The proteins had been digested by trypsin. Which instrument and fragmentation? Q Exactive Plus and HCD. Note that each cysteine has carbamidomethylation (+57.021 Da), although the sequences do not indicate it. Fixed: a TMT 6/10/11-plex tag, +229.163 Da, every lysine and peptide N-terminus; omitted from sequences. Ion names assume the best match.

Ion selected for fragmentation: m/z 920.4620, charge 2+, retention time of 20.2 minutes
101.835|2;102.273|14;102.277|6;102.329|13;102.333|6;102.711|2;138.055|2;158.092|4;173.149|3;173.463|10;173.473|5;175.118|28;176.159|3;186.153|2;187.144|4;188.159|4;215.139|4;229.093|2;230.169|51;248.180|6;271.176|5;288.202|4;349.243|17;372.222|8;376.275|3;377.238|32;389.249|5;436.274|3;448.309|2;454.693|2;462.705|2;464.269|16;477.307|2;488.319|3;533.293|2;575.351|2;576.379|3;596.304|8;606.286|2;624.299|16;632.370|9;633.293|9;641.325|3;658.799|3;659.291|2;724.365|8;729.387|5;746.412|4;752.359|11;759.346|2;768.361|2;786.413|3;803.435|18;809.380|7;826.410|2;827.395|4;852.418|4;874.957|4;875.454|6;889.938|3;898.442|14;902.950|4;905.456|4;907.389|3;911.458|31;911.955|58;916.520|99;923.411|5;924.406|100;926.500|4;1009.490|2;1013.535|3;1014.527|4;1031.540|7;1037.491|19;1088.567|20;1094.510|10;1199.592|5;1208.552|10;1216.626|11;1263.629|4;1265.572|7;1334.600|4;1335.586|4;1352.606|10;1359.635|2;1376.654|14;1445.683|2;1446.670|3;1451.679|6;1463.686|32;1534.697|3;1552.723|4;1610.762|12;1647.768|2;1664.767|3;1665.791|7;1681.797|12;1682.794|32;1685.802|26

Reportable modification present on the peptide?
No.

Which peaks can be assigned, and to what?
924.406 is b6 | 916.520 is y9 | 911.955 is p-NH3^2 | 230.169 is whole tag | 1463.686 is y14 | 377.238 is b1 | 911.458 is p-H2O^2 | 175.118 is y1 | 1088.567 is y11 | 1037.491 is b7 | 803.435 is y8 | 349.243 is a1 | 464.269 is b2 | 624.299 is b3 | 1376.654 is y13 | 1216.626 is y12 | 752.359 is b4 | 1094.510 is b8 | 1208.552 is b9 | 1352.606 is b11 | 632.370 is y6 | 724.365 is a4 | 372.222 is y3-NH3 | 596.304 is a3 | 809.380 is b5 | 1265.572 is b10 | 1031.540 is y10 | 1451.679 is b12 | 729.387 is y7-NH3 | 389.249 is y3 | 271.176 is y2-NH3 | 1199.592 is y12-NH3 | 158.092 is y1-NH3 | 1552.723 is b13 | 288.202 is y2 | 215.139 is internal TL | 746.412 is y7 | 1335.586 is b11-NH3 | 1014.527 is y10-NH3 | 187.144 is internal TL-CO | 1334.600 is b11-H2O | 436.274 is a2 | 1446.670 is y14-NH3 | 488.319 is y4 | 1013.535 is y10-H2O | 786.413 is y8-NH3 | 575.351 is y5 | 229.093 is internal GNG | 1009.490 is a7 | 1445.683 is y14-H2O | 606.286 is b3-H2O | 1359.635 is y13-NH3

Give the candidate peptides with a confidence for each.
FSCQGDIGNGSVTLR
Est. probability: 0.99

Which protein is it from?
Proliferating cell nuclear antigen (CTHT_0061010, G0SF70, Chaetomium thermophilum), residues 169 to 183.

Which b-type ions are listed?
b1, b2, b3, b4, b5, b6, b7, b8, b9, b10, b11, b12 and b13.

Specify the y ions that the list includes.
y1, y2, y3, y4, y5, y6, y7, y8, y9, y10, y11, y12, y13 and y14.

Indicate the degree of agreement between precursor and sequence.
The mass error is -2.9 ppm, as the calculated m/z is 920.4647.